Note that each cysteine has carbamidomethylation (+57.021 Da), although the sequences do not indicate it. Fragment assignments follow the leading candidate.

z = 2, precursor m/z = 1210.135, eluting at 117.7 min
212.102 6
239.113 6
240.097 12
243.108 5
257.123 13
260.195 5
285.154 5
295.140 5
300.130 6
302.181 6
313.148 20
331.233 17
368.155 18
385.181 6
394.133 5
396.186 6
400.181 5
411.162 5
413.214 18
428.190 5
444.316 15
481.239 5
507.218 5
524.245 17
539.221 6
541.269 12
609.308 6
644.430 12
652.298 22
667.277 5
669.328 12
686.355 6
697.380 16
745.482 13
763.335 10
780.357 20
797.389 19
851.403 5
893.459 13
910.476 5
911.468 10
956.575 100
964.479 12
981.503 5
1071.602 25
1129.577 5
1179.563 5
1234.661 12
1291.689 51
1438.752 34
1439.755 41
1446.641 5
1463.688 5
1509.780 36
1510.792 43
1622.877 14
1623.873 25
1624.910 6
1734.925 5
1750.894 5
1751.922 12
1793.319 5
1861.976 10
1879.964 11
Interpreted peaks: 212.102 -> internal-PN, 243.108 -> internal-NQ, 257.123 -> internal-QQ, 260.195 -> y(2)+, 285.154 -> b(3)+, 295.140 -> internal-PNT-H2O, 300.130 -> internal-GNQ, 313.148 -> internal-PNT, 331.233 -> y(3)+, 385.181 -> internal-QQQ, 396.186 -> b(4)-NH3+, 400.181 -> internal-PNTS, 413.214 -> b(4)+, 428.190 -> internal-GNQQ, 444.316 -> y(4)+, 524.245 -> b(5)-NH3+, 541.269 -> b(5)+, 644.430 -> y(6)+, 652.298 -> b(6)-NH3+, 669.328 -> b(6)+, 745.482 -> y(7)+, 780.357 -> b(7)-NH3+, 797.389 -> b(7)+, 893.459 -> b(8)-NH3+, 910.476 -> b(8)+, 956.575 -> y(9)+, 964.479 -> b(9)-NH3+, 981.503 -> b(9)+, 1071.602 -> y(10)+, 1234.661 -> y(11)+, 1291.689 -> y(12)+, 1438.752 -> y(13)+, 1439.755 -> y(13)+ isotope, 1446.641 -> b(13)-NH3+, 1463.688 -> b(13)+, 1509.780 -> y(14)+, 1510.792 -> y(14)+ isotope, 1622.877 -> y(15)+, 1623.873 -> y(15)+ isotope, 1861.976 -> y(17)-NH3+
Putative IDs:
1. IGNQQQQLAFGYDPNTSLLAIK	0.99
Modifications: none
Molecular formula: C108H171N29O34
Theoretical neutral mass: 2418.2543 Da
Share of listed intensity explained: 79%
Bonds covered: 16 of 21
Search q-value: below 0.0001
Protein: Glucosidase II subunit alpha (MEDL_10364, A0A8S3QER1)
Location: 867-888
Taxon: Mytilus edulis
Observed mass: 2418.255 Da

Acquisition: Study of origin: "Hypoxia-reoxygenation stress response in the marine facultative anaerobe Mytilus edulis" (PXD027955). The biological source of the sample is Mytilus edulis. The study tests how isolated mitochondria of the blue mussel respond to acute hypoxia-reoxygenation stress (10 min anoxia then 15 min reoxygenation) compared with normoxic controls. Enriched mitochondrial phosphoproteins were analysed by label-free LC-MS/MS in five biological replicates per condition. The sample: material: digestive gland mitochondria; extract: phosphoprotein enrichment; treatment: normoxic control. The sample was digested using trypsin. Spectrometer: Q Exactive.